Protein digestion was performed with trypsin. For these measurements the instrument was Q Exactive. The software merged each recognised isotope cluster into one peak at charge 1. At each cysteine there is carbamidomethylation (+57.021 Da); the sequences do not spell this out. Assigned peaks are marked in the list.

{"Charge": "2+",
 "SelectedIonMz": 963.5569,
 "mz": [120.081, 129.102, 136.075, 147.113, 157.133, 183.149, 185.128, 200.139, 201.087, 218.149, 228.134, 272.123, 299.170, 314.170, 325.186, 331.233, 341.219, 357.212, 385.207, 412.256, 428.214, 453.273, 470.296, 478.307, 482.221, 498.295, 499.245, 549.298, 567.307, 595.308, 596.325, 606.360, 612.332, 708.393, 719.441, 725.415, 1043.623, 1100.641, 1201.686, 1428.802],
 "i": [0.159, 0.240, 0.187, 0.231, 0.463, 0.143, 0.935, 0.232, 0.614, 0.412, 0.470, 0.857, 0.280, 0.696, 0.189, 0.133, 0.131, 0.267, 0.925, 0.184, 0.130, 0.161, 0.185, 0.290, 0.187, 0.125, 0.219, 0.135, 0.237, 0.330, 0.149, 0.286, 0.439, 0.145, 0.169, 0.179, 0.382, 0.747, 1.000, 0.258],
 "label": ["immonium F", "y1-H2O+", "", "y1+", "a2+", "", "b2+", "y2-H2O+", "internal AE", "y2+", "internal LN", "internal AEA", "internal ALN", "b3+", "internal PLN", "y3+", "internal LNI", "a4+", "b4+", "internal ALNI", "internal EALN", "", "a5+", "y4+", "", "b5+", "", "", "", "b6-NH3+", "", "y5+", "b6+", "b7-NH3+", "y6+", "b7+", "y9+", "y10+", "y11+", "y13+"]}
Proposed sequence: IAEALNITGPLNIQFIAK, high, 99%
Mods: none
Error: +0.3 ppm
Intensity explained: 89%
Neutral mass: 1925.099 Da
Order not fixed by the main ion series: I1-A2, P10-N12